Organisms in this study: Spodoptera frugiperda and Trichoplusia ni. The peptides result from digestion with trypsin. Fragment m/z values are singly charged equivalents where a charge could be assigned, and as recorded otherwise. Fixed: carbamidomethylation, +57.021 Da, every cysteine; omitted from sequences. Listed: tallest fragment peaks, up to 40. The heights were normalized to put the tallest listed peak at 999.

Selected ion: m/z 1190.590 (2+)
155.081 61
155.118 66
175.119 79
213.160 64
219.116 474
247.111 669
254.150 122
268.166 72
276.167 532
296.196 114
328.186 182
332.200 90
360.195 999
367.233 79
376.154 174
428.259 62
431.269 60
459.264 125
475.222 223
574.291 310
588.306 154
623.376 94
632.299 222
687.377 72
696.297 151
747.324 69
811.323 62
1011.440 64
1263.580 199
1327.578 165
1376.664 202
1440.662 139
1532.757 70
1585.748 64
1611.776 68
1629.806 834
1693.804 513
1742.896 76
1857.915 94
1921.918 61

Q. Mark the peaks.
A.
int PG: 155.081
y1: 175.119
int VL: 213.160
a2: 219.116
b2: 247.111
int PGV: 254.150
int LPG: 268.166
y2: 276.167
b3-64: 296.196
int LVD: 328.186
a3: 332.200
b3: 360.195
int LPGV: 367.233
a4: 431.269
b4: 459.264
b5: 574.291
b6-64: 623.376
y6-64: 632.299
b6: 687.377
y6: 696.297
y7-64: 747.324
y7: 811.323
y9: 1011.440
y12-64: 1263.580
y12: 1327.578
y13-64: 1376.664
y13: 1440.662
y15-64: 1532.757
y16-64: 1629.806
y16: 1693.804
y17-64: 1742.896
y18-64: 1857.915
y18: 1921.918

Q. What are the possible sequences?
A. M[Oxidation]VLVDLPGVISTQTVDM[Oxidation]ASDTR (99%)

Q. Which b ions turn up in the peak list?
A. b2, b3, b4, b5 and b6.

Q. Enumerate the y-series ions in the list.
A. y1, y2, y6, y7, y9, y12, y13, y16 and y18.

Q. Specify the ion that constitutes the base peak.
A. The ion at m/z 360.195 is b3, corresponding to the first 3 residues (MVL), charge 1+.

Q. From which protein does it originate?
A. Dynamin-like GTPase OPA1, mitochondrial (LOC118276643, A0A9R0E016, Spodoptera frugiperda), residues 390 to 411; number of other genes with the same peptide: 1.